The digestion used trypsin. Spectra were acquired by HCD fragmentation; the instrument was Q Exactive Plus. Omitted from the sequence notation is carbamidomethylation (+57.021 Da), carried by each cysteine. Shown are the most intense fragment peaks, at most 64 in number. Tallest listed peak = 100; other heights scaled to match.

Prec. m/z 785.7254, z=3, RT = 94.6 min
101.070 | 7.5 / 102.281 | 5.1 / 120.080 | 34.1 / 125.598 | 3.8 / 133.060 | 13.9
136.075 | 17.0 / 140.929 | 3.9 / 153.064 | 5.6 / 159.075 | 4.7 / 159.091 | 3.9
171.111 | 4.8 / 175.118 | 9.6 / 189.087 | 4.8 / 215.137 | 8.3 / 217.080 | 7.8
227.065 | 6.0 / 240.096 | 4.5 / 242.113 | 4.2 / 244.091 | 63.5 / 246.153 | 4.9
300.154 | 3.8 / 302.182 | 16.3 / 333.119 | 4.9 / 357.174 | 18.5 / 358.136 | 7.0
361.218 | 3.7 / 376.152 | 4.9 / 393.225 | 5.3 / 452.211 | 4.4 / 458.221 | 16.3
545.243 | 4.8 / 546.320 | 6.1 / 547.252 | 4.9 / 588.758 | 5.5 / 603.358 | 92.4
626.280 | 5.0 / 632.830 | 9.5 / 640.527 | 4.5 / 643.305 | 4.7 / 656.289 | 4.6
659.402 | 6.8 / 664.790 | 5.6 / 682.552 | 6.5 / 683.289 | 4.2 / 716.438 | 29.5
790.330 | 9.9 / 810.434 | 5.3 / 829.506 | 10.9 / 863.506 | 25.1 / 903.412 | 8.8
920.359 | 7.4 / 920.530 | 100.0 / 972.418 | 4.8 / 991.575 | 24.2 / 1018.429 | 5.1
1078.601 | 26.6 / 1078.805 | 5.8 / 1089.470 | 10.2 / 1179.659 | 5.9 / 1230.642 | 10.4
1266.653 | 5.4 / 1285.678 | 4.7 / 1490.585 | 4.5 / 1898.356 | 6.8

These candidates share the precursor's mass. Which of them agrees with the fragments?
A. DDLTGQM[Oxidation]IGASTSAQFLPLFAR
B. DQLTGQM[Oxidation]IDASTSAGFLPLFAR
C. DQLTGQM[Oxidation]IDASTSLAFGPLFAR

B fits best. b and y ions matched to peaks: 8 for A, 18 for B and 15 for C.

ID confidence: 0.99
What each peak is: y1 at 175.118, y2 at 246.153, y3 at 393.225, y5 at 603.358, y5++ at 302.182, y6 at 716.438, y7 at 863.506, y8 at 920.530, y9 at 991.575, y10 at 1078.601, y11 at 1179.659, y12 at 1266.653, b2 at 244.091, b3 at 357.174, b4 at 458.221, b6 at 643.305, b7 at 790.330, b8 at 903.412, b9 at 1018.429, b10 at 1089.470, b2-NH3 at 227.065, b6-NH3 at 626.280, int(TG) at 159.075, int(ST) at 189.087, int(LT) at 215.137, int(IDA) at 300.154, int(GQM[Oxidation]) at 333.119, int(M[Oxidation]ID) at 376.152, imm(Q) at 101.070, imm(F) at 120.080